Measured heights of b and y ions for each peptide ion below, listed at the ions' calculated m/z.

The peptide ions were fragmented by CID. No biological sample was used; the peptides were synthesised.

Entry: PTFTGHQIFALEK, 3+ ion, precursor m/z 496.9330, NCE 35
(147.1128,1.83) <y1>;
(195.1234,0.80) <y3^2+>;
(199.1077,13.27) <b2>;
(230.6419,0.03) <y4^2+>;
(276.1554,3.79) <y2>;
(304.1761,1.09) <y5^2+>;
(321.1557,13.01) <b6^2+>;
(346.1761,1.31) <b3>;
(360.7182,0.46) <y6^2+>;
(385.1850,34.74) <b7^2+>;
(389.2395,3.72) <y3>;
(424.7475,5.55) <y7^2+>;
(441.7271,10.66) <b8^2+>;
(447.2238,3.06) <b4>;
(460.2766,8.35) <y4>;
(493.2769,0.07) <y8^2+>;
(504.2453,2.31) <b5>;
(515.2612,2.64) <b9^2+>;
(521.7877,14.67) <y9^2+>;
(550.7798,9.55) <b10^2+>;
(572.3115,25.46) <y10^2+>;
(607.3218,30.44) <b11^2+>;
(607.3450,30.44) <y5>;
(641.3042,17.18) <b6>;
(645.8457,92.19) <y11^2+>;
(671.8431,2.92) <b12^2+>;
(696.3695,100.00) <y12^2+>;
(720.4291,26.17) <y6>;
(769.3628,2.33) <b7>;
(848.4876,12.43) <y7>;
(882.4468,1.72) <b8>;
(985.5466,0.71) <y8>;
(1029.5153,0.83) <b9>;
(1042.5680,1.71) <y9>;
(1100.5524,1.41) <b10>;
(1143.6157,0.55) <y10>;
(1213.6365,0.21) <b11>

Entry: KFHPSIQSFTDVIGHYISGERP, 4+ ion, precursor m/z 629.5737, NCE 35
(199.7763,1.13) <b5^3+>;
(201.1108,1.09) <y3^2+>;
(207.1184,1.13) <b3^2+>;
(237.4710,1.09) <b6^3+>;
(255.6448,2.53) <b4^2+>;
(272.1717,3.38) <y2>;
(273.1375,0.67) <y5^2+>;
(276.1707,5.68) <b2>;
(280.1572,3.66) <b7^3+>;
(299.1608,3.96) <b5^2+>;
(309.1678,1.72) <b8^3+>;
(320.1629,1.52) <y8^3+>;
(329.6796,2.52) <y6^2+>;
(339.1700,3.23) <y9^3+>;
(355.7029,5.89) <b6^2+>;
(358.1907,3.89) <b9^3+>;
(376.8647,2.47) <y10^3+>;
(391.8732,2.34) <b10^3+>;
(401.2143,7.50) <y3>;
(411.2112,19.70) <y7^2+>;
(413.2296,24.52) <b3>;
(419.7321,19.92) <b7^2+>;
(430.2155,3.71) <b11^3+>;
(448.2299,4.93) <y12^3+>;
(458.2358,8.41) <y4>;
(463.2383,9.12) <b12^3+>;
(463.2481,9.12) <b8^2+>;
(479.7407,6.38) <y8^2+>;
(481.9124,7.89) <y13^3+>;
(508.2514,18.15) <y9^2+>;
(510.2823,7.40) <b4>;
(519.9402,8.08) <b14^3+>;
(530.9352,8.36) <y14^3+>;
(536.7823,24.45) <b9^2+>;
(545.2678,38.16) <y5>;
(559.9459,14.54) <y15^3+>;
(564.7935,60.79) <y10^2+>;
(587.3062,43.77) <b10^2+>;
(597.3143,41.14) <b5>;
(602.6321,25.59) <y16^3+>;
(614.3276,51.81) <y11^2+>;
(619.9810,68.41) <b16^3+>;
(644.8196,9.75) <b11^2+>;
(658.3519,21.11) <y6>;
(669.3375,9.59) <y18^3+>;
(671.8411,41.26) <y12^2+>;
(686.6863,7.46) <b18^3+>;
(694.3539,12.77) <b12^2+>;
(701.6884,100.00) <y19^3+>;
(705.6935,7.75) <b19^3+>;
(710.3984,18.95) <b6>;
(722.3650,82.37) <y13^2+>;
(747.3747,15.55) <y20^3+>;
(748.7076,8.79) <b20^3+>;
(779.4066,15.64) <b14^2+>;
(795.8992,49.07) <y14^2+>;
(796.3975,49.07) <y21^3+>;
(800.7413,38.31) <b21^3+>;
(821.4152,28.78) <y7>;
(838.4570,13.17) <b7>;
(839.4152,96.29) <y15^2+>;
(847.9361,18.66) <b15^2+>;
(903.4445,16.99) <y16^2+>;
(925.4890,5.61) <b8>;
(929.4678,7.78) <b16^2+>;
(958.4741,4.31) <y8>;
(959.9865,5.88) <y17^2+>;
(1003.5025,5.04) <y18^2+>;
(1015.4955,5.83) <y9>;
(1029.5258,2.17) <b18^2+>;
(1052.0289,2.75) <y19^2+>;
(1072.5575,2.83) <b9>;
(1120.5583,1.10) <y20^2+>;
(1122.5579,0.21) <b20^2+>;
(1128.5796,4.25) <y10>;
(1173.6051,1.30) <b10>;
(1200.6084,0.12) <b21^2+>;
(1227.6481,0.97) <y11>;
(1288.6321,0.32) <b11>

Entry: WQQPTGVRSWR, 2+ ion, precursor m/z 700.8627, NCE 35
(315.1452,80.52) <b2>;
(352.2036,1.74) <y5^2+>;
(361.1983,19.59) <y2>;
(380.7143,5.35) <y6^2+>;
(431.2381,7.75) <y7^2+>;
(443.2037,47.14) <b3>;
(448.2303,72.17) <y3>;
(477.2512,2.21) <b8^2+>;
(479.7645,92.92) <y8^2+>;
(520.7672,3.15) <b9^2+>;
(540.2565,3.84) <b4>;
(543.7938,92.68) <y9^2+>;
(604.3314,22.31) <y4>;
(607.8231,32.45) <y10^2+>;
(613.8069,23.24) <b10^2+>;
(641.3042,5.99) <b5>;
(703.3998,0.31) <y5>;
(760.4213,12.45) <y6>;
(797.3940,6.62) <b7>;
(861.4689,7.29) <y7>;
(953.4952,52.83) <b8>;
(958.5217,100.00) <y8>;
(1040.5272,24.05) <b9>;
(1086.5803,23.34) <y9>;
(1214.6389,1.32) <y10>;
(1226.6066,91.85) <b10>

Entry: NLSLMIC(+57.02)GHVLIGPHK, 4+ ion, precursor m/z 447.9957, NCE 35
(146.7535,0.91) <y4^3+>;
(147.1128,0.91) <y1>;
(184.4482,0.80) <y5^3+>;
(191.1159,0.61) <y3^2+>;
(219.6266,0.77) <y4^2+>;
(222.1429,0.05) <y6^3+>;
(228.1343,33.72) <b2>;
(255.1657,0.08) <y7^3+>;
(276.1686,1.44) <y5^2+>;
(284.1717,0.90) <y2>;
(315.1663,2.76) <b3>;
(373.2027,13.57) <y10^3+>;
(381.2245,4.53) <y3>;
(382.2449,1.28) <y7^2+>;
(410.8974,24.73) <y11^3+>;
(428.2504,1.92) <b4>;
(438.2459,12.23) <y4>;
(454.5775,19.85) <y12^3+>;
(479.2851,9.17) <y9^2+>;
(492.2722,37.16) <y13^3+>;
(551.3300,6.98) <y5>;
(559.2908,72.56) <b5>;
(559.3004,72.56) <y10^2+>;
(563.2808,25.66) <b10^2+>;
(615.8424,53.71) <y11^2+>;
(619.8228,1.15) <b11^2+>;
(664.4141,1.39) <y6>;
(672.3749,3.15) <b6>;
(676.3649,0.19) <b12^2+>;
(681.3627,100.00) <y12^2+>;
(704.8756,0.10) <b13^2+>;
(737.9047,2.46) <y13^2+>;
(753.4020,0.06) <b14^2+>;
(763.4825,0.72) <y7>;
(781.4207,1.69) <y14^2+>;
(900.5414,0.07) <y8>;
(957.5629,0.23) <y9>;
(1125.5543,0.20) <b10>;
(1230.6776,0.07) <y11>;
(1238.6384,0.05) <b11>

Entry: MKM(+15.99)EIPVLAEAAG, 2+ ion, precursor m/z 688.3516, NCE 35
(218.1135,0.57) <y3>;
(260.1427,0.58) <b2>;
(347.1561,2.17) <y4>;
(407.1781,0.49) <b3>;
(418.1932,4.80) <y5>;
(423.2166,0.66) <b7^2+>;
(515.2772,2.84) <b9^2+>;
(531.2773,7.40) <y6>;
(536.2207,3.33) <b4>;
(579.7985,7.85) <b10^2+>;
(615.3171,42.99) <b11^2+>;
(622.8314,2.76) <y12^2+>;
(630.3457,1.90) <y7>;
(649.3048,100.00) <b5>;
(650.8356,68.80) <b12^2+>;
(727.3985,85.60) <y8>;
(746.3575,1.18) <b6>;
(840.4825,3.10) <y9>;
(845.4260,12.60) <b7>;
(958.5100,15.15) <b8>;
(969.5251,0.49) <y10>;
(1029.5471,10.71) <b9>;
(1116.5605,4.01) <y11>;
(1158.5897,6.03) <b10>;
(1229.6268,2.16) <b11>;
(1244.6555,0.14) <y12>

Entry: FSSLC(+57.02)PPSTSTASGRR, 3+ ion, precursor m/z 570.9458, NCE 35
(166.1137,0.18) <y2^2+>;
(175.1190,0.49) <y1>;
(235.1077,7.14) <b2>;
(238.1404,0.35) <y4^2+>;
(322.1397,2.75) <b3>;
(324.1828,0.21) <y6^2+>;
(331.2201,0.38) <y2>;
(388.2415,0.59) <y3>;
(418.2227,3.00) <y8^2+>;
(435.2238,5.66) <b4>;
(461.7387,2.76) <y9^2+>;
(475.2736,0.90) <y4>;
(510.2651,5.93) <y10^2+>;
(546.3107,6.06) <y5>;
(558.7914,100.00) <y11^2+>;
(595.2545,5.62) <b5>;
(638.8068,90.23) <y12^2+>;
(647.3583,0.64) <y6>;
(692.3073,0.92) <b6>;
(695.3488,26.07) <y13^2+>;
(734.3904,1.15) <y7>;
(738.8648,83.01) <y14^2+>;
(768.8592,2.75) <b15^2+>;
(782.3808,15.10) <y15^2+>;
(789.3600,0.93) <b7>;
(835.4380,0.28) <y8>;
(876.3920,0.17) <b8>;
(922.4701,0.43) <y9>;
(977.4397,0.38) <b9>;
(1380.6100,0.11) <b14>

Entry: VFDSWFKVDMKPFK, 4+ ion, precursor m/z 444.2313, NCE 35
(147.1128,0.59) <y1>;
(196.1206,0.62) <y3^2+>;
(217.4613,0.83) <y5^3+>;
(247.1441,12.85) <b2>;
(260.1681,1.94) <y4^2+>;
(294.1812,0.55) <y2>;
(325.6884,100.00) <y5^2+>;
(362.1711,2.74) <b3>;
(380.5476,0.18) <y9^3+>;
(383.2018,0.43) <y6^2+>;
(391.2340,12.38) <y3>;
(432.7360,1.15) <y7^2+>;
(449.2031,0.44) <b4>;
(455.7265,0.66) <b7^2+>;
(471.5847,6.27) <y11^3+>;
(496.7835,0.73) <y8^2+>;
(505.2607,2.17) <b8^2+>;
(519.3289,2.97) <y4>;
(543.2708,0.87) <b13^3+>;
(562.7742,46.44) <b9^2+>;
(570.3177,2.72) <y9^2+>;
(635.2824,1.07) <b5>;
(650.3694,0.35) <y5>;
(692.3419,0.27) <b11^2+>;
(706.8734,5.77) <y11^2+>;
(764.3868,2.11) <y12^2+>;
(765.3964,1.53) <y6>;
(782.3508,1.73) <b6>;
(864.4648,0.08) <y7>;
(910.4457,1.87) <b7>;
(1009.5142,0.06) <b8>;
(1124.5411,0.05) <b9>;
(1139.6282,0.08) <y9>;
(1255.5817,0.05) <b10>

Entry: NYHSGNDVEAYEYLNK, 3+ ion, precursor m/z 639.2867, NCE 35
(208.0899,0.48) <b3^2+>;
(251.6059,0.16) <b4^2+>;
(261.1557,19.62) <y2>;
(269.1552,0.11) <y4^2+>;
(278.1135,1.18) <b2>;
(280.1166,0.23) <b5^2+>;
(333.6765,0.28) <y5^2+>;
(337.1381,0.49) <b6^2+>;
(374.2398,14.71) <y3>;
(394.6516,15.27) <b7^2+>;
(415.1725,11.20) <b3>;
(415.2082,11.20) <y6^2+>;
(444.1858,41.33) <b8^2+>;
(450.7267,20.31) <y7^2+>;
(502.2045,2.72) <b4>;
(508.7070,79.35) <b9^2+>;
(515.2480,21.14) <y8^2+>;
(537.3031,42.99) <y4>;
(544.2256,95.36) <b10^2+>;
(559.2260,1.72) <b5>;
(564.7822,4.46) <y9^2+>;
(622.2957,4.25) <y10^2+>;
(625.7573,32.86) <b11^2+>;
(666.3457,56.40) <y5>;
(673.2689,5.02) <b6>;
(679.3171,0.63) <y11^2+>;
(690.2786,47.51) <b12^2+>;
(707.8279,0.36) <y12^2+>;
(751.3439,3.22) <y13^2+>;
(771.8102,18.07) <b13^2+>;
(788.2958,32.10) <b7>;
(819.8734,14.88) <y14^2+>;
(828.3522,75.54) <b14^2+>;
(829.4091,100.00) <y6>;
(887.3642,43.31) <b8>;
(900.4462,62.26) <y7>;
(901.4050,25.81) <y15^2+>;
(1016.4068,17.91) <b9>;
(1029.4888,58.30) <y8>;
(1087.4440,12.63) <b10>;
(1128.5571,0.56) <y9>;
(1243.5841,0.12) <y10>;
(1250.5072,1.34) <b11>;
(1379.5498,0.80) <b12>

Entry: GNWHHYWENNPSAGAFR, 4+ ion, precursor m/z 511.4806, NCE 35
(172.0717,0.87) <b2>;
(175.1190,1.10) <y1>;
(197.1159,0.59) <y3^2+>;
(211.4278,0.60) <b5^3+>;
(225.6266,1.07) <y4^2+>;
(248.1086,0.05) <b4^2+>;
(261.1452,8.96) <y5^2+>;
(265.7822,0.07) <b6^3+>;
(316.6380,1.27) <b5^2+>;
(322.1874,7.86) <y2>;
(353.1876,32.06) <y7^2+>;
(358.1510,1.00) <b3>;
(393.2245,10.28) <y3>;
(398.1697,6.59) <b6^2+>;
(408.8372,0.54) <b9^3+>;
(446.8515,5.51) <b10^3+>;
(450.2459,64.45) <y4>;
(467.2305,1.12) <y9^2+>;
(479.2024,9.49) <b11^3+>;
(491.2094,11.80) <b7^2+>;
(508.2131,0.07) <b12^3+>;
(516.9041,6.73) <y13^3+>;
(521.2831,63.77) <y5>;
(531.8921,10.44) <b13^3+>;
(555.7307,2.80) <b8^2+>;
(562.5905,0.49) <y14^3+>;
(574.5783,5.51) <b15^3+>;
(608.3151,8.15) <y6>;
(612.7521,8.78) <b9^2+>;
(623.6011,1.02) <b16^3+>;
(624.7914,1.32) <y11^2+>;
(632.2688,5.79) <b5>;
(662.6312,3.10) <y16^3+>;
(669.7736,100.00) <b10^2+>;
(705.3679,1.83) <y7>;
(706.3231,0.85) <y12^2+>;
(718.3000,1.40) <b11^2+>;
(761.8160,17.10) <b12^2+>;
(795.3322,1.60) <b6>;
(797.3345,2.13) <b13^2+>;
(819.4108,0.31) <y8>;
(825.8453,2.80) <b14^2+>;
(843.3820,0.05) <y14^2+>;
(861.3638,0.42) <b15^2+>;
(933.4537,0.10) <y9>;
(934.8980,0.09) <b16^2+>;
(936.4217,0.15) <y15^2+>;
(981.4114,0.65) <b7>;
(993.4431,0.06) <y16^2+>;
(1062.4963,0.07) <y10>;
(1110.4540,0.39) <b8>;
(1224.4969,0.19) <b9>